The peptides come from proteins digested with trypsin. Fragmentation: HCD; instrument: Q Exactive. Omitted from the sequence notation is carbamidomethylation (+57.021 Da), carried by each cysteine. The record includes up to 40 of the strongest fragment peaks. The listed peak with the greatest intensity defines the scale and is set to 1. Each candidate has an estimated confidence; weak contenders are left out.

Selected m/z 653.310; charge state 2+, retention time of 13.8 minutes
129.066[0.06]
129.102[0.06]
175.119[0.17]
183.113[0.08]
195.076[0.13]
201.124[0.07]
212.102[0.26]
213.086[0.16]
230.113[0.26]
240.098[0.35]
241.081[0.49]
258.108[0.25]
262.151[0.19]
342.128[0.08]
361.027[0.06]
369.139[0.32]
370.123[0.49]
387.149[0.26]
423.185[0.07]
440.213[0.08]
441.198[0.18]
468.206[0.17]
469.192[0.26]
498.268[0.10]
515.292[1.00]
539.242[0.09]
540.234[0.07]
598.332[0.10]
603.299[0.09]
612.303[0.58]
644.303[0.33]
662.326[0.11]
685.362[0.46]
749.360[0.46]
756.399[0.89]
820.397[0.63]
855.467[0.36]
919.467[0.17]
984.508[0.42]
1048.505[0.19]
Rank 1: QEEVASM(ox)PGVSR (prob. 99%)
PTMs: oxidation on M7
Molecular formula: C52H88N16O21S
Calculated monoisotopic mass: 1304.6031 Da
Cleavages seen: 8 of 11
Order not fixed by the main ion series: Q1-E2, P8-V10
Interpreted peaks:
y1 175.119
y2 262.151
y5 515.292
y6 662.326
y7 749.360
y8 820.397
y9 919.467
y10 1048.505
b2 258.108
b3 387.149
y5-17 498.268
y6-64 598.332
y7-64 685.362
y8-64 756.399
y9-64 855.467
y10-64 984.508
b2-18 240.098
b2-17 241.081
b3-18 369.139
b3-17 370.123
b4-18 468.206
b4-17 469.192
b5-18 539.242
b5-17 540.234
a2 230.113
precursor-18^2 644.303